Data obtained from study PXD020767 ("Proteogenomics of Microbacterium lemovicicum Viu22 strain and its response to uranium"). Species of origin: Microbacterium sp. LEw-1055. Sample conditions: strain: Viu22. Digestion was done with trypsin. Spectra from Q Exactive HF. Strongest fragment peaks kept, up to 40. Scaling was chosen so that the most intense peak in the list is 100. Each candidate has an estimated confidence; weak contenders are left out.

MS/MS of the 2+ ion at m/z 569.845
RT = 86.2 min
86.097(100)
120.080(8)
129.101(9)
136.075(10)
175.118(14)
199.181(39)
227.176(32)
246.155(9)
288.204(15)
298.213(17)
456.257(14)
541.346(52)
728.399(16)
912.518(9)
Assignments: 86.097 = imm. L/I | 199.181 = a2 | 227.176 = b2 | 298.213 = b3 | 728.399 = y6 | 288.204 = y2 | 175.118 = y1 | 912.518 = y8
Top hit: IIAIPVEDLR
P(correct): 99%
Modifications: none
Chemical formula: C52H91N13O15
Calculated mass: 1137.6758 Da
Share of listed intensity explained: 70%
Bonds covered: 5 of 9
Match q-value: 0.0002
Residues whose order the peaks leave open: P5-D8